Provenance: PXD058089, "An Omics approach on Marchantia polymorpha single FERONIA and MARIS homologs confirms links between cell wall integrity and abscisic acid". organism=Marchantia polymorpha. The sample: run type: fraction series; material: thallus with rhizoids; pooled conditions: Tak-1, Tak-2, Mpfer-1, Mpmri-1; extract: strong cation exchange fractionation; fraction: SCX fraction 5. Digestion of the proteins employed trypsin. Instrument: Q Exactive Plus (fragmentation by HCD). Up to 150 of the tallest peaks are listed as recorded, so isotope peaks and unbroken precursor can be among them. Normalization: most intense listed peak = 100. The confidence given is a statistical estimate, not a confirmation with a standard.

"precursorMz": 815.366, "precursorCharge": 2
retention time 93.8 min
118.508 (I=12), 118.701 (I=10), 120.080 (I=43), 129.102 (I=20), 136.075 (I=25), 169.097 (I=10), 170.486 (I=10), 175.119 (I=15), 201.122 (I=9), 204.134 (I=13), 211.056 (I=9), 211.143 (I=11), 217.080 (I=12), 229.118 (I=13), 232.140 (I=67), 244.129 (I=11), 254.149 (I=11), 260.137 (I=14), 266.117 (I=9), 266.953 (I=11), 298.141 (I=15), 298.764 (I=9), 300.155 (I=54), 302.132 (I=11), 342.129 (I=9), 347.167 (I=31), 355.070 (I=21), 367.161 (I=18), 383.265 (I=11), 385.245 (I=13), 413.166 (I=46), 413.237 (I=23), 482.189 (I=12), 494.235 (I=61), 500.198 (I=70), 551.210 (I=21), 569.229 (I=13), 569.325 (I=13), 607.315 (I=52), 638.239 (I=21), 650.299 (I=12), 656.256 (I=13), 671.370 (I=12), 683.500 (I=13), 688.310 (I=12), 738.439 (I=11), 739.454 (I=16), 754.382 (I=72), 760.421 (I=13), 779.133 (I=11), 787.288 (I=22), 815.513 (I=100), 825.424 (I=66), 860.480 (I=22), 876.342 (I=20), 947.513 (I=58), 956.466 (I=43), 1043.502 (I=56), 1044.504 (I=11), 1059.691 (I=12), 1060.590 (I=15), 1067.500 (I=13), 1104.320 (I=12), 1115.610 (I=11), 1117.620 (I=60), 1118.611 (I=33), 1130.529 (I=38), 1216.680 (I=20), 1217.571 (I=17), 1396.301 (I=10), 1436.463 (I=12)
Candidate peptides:
  (pyro)-QSVDSSSMAFLFDGR (prob. 99%)
Mods: cyclisation to pyroglutamate on the N-terminus; Formula: C70H104N18O25S; Cleavages seen: 12 of 14; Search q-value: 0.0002; Protein: Small ubiquitin-related modifier (AXG93_4324s1380, A0A176W1D5); Protein positions: 62-76; Species: Marchantia polymorpha
Fragment annotation: {"754.382": "y6", "500.198": "b5", "232.140": "y2", "825.424": "y7", "494.235": "y4", "1043.502": "y9", "607.315": "y5", "413.166": "b4", "956.466": "y8", "120.080": "Imm-F", "1130.529": "y10", "347.167": "y3", "787.288": "b8-H2O", "876.342": "b9", "1217.571": "y11", "298.141": "b3", "175.119": "y1", "656.256": "b7-H2O", "482.189": "b5-H2O", "1044.504": "y9 iso1"}